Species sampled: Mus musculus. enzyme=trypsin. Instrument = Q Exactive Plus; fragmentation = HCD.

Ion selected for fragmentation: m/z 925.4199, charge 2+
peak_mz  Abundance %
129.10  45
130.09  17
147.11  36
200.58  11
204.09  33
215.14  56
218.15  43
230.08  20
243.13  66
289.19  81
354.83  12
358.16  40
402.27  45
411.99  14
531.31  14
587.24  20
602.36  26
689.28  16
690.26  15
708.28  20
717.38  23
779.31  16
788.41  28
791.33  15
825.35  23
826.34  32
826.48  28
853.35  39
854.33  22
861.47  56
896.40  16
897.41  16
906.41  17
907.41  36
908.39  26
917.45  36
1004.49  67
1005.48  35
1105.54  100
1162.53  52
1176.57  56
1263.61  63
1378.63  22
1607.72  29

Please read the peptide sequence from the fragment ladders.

The neutral mass of the precursor (m/z 925.4199, 2+) is 1848.825 Da.

The y-ion series, read from the C-terminus, with a start of 19.018 (water plus a proton):
y1 147.11: +128.09 = K
y2 218.15: +71.04 = A
y3 289.19: +71.04 = A
y4 402.27: +113.08 = L/I
y5 531.31: +129.04 = E
y6 602.36: +71.05 = A
y7 717.38: +115.02 = D
y8 788.41: +71.03 = A
y9 917.45: +129.04 = E
y10 1004.49: +87.04 = S
y11 1105.54: +101.05 = T
y12 1176.57: +71.03 = A
y13 1263.61: +87.04 = S
y14 1378.63: +115.02 = D
y16 1607.72: +229.09 = a gap consistent with Q + T
Gap from the last y ion to MH+: 242.11 = a gap consistent with E + L/I, or N + Q

b ions: N-terminus first, starting mass one proton (1.007):
b2 243.13: +242.12 = a gap consistent with E + L/I, or K + N
b3 358.16: +115.03 = D
b5 587.24: +229.08 = a gap consistent with D + N

From b 358.16, y 1378.63 and the neutral mass: 114.05 = N

Result: [242.12]DNDSATSEADAELAAK, incomplete where a mass is shown. L stands for leucine or isoleucine, which have the same mass.

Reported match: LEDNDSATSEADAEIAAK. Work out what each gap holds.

LE accounts for the 242.12 gap (calc. 242.127).
Whole peptide: calculated 1848.822 Da, measured 1848.825.

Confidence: 0.99
Ion assignments: 129.10 is y1-H2O; 130.09 is y1-NH3; 147.11 is y1; 215.14 is a2; 218.15 is y2; 230.08 is DN internal; 243.13 is b2; 289.19 is y3; 358.16 is b3; 402.27 is y4; 531.31 is y5; 587.24 is b5; 602.36 is y6; 717.38 is y7; 788.41 is y8; 917.45 is y9; 1004.49 is y10; 1105.54 is y11; 1176.57 is y12; 1263.61 is y13; 1378.63 is y14; 1607.72 is y16